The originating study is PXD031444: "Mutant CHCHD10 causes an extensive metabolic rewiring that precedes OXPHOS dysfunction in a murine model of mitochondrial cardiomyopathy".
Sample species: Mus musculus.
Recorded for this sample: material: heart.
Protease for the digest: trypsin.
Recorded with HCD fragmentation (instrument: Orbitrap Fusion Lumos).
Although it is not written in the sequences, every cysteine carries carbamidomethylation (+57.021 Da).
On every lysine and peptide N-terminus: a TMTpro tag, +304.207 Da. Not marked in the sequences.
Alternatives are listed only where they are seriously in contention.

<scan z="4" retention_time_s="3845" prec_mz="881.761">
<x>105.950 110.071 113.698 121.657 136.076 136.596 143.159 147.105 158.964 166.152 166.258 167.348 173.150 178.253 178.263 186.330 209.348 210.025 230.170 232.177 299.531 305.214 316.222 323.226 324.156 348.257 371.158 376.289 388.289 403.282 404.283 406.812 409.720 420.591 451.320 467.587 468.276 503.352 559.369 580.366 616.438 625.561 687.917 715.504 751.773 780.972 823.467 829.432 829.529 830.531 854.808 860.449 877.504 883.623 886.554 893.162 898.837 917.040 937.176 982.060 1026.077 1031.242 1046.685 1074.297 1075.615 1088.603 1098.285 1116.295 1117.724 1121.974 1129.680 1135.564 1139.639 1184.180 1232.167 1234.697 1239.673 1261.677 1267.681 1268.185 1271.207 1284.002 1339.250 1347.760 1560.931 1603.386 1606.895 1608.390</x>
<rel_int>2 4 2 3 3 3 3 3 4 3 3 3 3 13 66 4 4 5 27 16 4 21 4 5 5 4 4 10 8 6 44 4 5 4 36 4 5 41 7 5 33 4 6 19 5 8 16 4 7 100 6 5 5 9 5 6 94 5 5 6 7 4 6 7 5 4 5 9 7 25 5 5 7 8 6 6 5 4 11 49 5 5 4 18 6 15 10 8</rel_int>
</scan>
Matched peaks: 451.320 = y1 +K, 883.623 = y2 +K, 1046.685 = y3 +Y, 1117.724 = y4 +A, 559.369 = y4^2, 687.917 = y6^2 +QE, 1560.931 = y8 +SV, 780.972 = y8^2, 751.773 = y11^3 +KEM, 1184.180 = y12^2 +N, 1234.697 = y13^2 +T, 823.467 = y13^3, 1347.760 = y15^2 +PE, 898.837 = y15^3, 937.176 = y16^3 +D, 404.283 = b1 +V, 503.352 = b2 +V, 616.438 = b3 +I, 715.504 = b4 +V, 830.531 = b5 +D, 917.040 = b11^2, 1026.077 = b13^2 +MS, 1075.615 = b14^2 +V, 1139.639 = b15^2 +Q, 1239.673 = b17^2 +EA, 1339.250 = y15-17^2, 376.289 = a1, 877.504 = precursor-17^4, 136.076 = imm Y, 305.214 = tag ion
Proposed peptides: {"VVIVDPETNKEMSVQEAYKK": "99%"}
Modifications: only the fixed ones; Theoretical neutral mass: 3523.0114 Da; Intensity explained: 54%; Organism: Mus musculus